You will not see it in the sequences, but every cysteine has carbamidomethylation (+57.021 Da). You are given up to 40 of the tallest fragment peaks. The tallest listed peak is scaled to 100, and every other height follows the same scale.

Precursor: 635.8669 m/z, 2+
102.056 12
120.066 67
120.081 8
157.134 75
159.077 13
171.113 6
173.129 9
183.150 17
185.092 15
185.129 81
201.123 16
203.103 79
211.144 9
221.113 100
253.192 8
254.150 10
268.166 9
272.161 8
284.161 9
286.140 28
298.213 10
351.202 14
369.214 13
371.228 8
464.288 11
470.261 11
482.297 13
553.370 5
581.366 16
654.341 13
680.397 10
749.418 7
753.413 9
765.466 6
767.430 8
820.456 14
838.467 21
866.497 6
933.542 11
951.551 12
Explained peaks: 120.066 -> y1, 221.113 -> y2, 185.129 -> b2, 298.213 -> b3, 470.261 -> b5, 680.397 -> b7, 838.467 -> b9, 951.551 -> b10, 102.056 -> y1-H2O, 203.103 -> y2-H2O, 820.456 -> b9-H2O, 933.542 -> b10-H2O, 157.134 -> a2, 159.077 -> int(GT), 171.113 -> int(LG), 173.129 -> int(VT-CO), 183.150 -> int(PI-CO), 201.123 -> int(VT), 211.144 -> int(PI), 254.150 -> int(IGT-H2O), 268.166 -> int(PIG), 272.161 -> int(IGT), 286.140 -> int(LGD), 369.214 -> int(PIGT), 371.228 -> int(GTLV), 482.297 -> int(PIGTL), 581.366 -> int(PIGTLV)
Best hit: ALLGDPIGTLVTT - confident, 99%
PTMs: none | Elemental formula: C57H99N13O19 | Calculated mass: 1269.7180 Da | Intensity explained: 85% | Cleavages seen: 8 of 12 | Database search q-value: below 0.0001 | Order taken from the database: A1-L2, G4-D5, P6-I7, G8-T9

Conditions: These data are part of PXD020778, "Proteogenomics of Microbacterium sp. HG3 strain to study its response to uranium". Sample: Microbacterium sp. Protease used: trypsin. These spectra were measured on Q Exactive HF.